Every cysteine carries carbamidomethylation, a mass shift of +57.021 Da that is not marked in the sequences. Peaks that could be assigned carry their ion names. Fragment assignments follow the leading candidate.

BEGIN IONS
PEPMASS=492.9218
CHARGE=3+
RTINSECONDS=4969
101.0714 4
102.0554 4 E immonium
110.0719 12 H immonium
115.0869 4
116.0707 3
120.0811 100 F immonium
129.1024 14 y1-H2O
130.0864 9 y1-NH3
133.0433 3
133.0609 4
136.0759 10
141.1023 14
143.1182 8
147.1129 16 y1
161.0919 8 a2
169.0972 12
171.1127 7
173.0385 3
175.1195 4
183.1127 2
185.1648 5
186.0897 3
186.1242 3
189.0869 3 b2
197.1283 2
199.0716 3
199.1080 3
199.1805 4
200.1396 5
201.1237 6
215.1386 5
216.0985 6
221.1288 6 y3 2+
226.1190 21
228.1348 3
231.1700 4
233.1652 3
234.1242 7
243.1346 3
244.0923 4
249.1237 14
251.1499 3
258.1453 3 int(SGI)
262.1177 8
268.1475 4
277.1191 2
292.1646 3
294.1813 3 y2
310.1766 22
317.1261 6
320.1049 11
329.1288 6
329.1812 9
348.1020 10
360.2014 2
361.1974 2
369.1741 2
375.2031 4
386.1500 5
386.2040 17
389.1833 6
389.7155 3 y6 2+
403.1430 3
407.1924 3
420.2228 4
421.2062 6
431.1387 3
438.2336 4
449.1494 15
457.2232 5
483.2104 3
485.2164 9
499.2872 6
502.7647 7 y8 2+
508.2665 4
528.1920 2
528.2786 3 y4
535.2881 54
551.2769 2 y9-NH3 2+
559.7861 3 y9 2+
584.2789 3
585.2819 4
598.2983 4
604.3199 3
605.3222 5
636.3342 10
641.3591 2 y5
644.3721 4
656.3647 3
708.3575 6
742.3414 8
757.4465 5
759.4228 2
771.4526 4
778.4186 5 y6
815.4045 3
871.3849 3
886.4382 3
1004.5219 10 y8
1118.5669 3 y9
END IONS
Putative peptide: TSGINPEHLSFFK
ID confidence: 99%
Competing matches: -
Modified residues: none | Formula: C68H101N17O20 | Calculated monoisotopic mass: 1475.7409 Da | Error: +1.8 ppm | Explained intensity: 30% | Bonds covered: 9 of 12 | Observed mass: 1475.744 Da | Stretches of unproven order: T1-S2, G3-I4, P6-E7

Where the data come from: Digested with trypsin. Fragmentation technique: HCD.